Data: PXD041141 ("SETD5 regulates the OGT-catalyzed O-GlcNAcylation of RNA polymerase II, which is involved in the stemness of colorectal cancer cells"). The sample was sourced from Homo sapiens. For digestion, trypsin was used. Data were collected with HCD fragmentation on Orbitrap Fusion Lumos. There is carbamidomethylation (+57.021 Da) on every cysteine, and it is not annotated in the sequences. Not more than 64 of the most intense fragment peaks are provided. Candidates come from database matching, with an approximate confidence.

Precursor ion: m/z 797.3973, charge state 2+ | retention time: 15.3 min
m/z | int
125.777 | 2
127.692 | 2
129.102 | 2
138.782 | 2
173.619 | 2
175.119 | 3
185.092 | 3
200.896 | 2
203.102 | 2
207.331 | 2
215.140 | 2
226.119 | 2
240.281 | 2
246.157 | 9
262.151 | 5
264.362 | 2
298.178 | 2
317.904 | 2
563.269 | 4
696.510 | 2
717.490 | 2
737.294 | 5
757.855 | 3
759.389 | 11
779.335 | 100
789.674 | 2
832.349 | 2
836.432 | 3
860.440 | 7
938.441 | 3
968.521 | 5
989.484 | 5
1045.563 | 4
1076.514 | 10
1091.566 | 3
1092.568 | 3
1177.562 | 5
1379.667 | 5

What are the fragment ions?
y5 at 563.269 | y7 at 759.389 | y8 at 860.440 | y9 at 989.484 | y10 at 1076.514 | y11 at 1177.562 | y13 at 1379.667 | b2 at 215.140 | y1-18 at 129.102 | b3-18 at 298.178

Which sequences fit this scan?
ITTTTSETPVGEETK
Posterior probability: 99%

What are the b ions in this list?
b2.

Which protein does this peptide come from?
Histone-lysine N-methyltransferase SETD5 (SETD5, Q9C0A6), residues 545 to 559.

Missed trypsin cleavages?
None were missed.

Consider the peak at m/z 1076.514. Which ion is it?
That peak, m/z 1076.514, is y10: the last 10 residues (SETPVGEETK), charge 1+.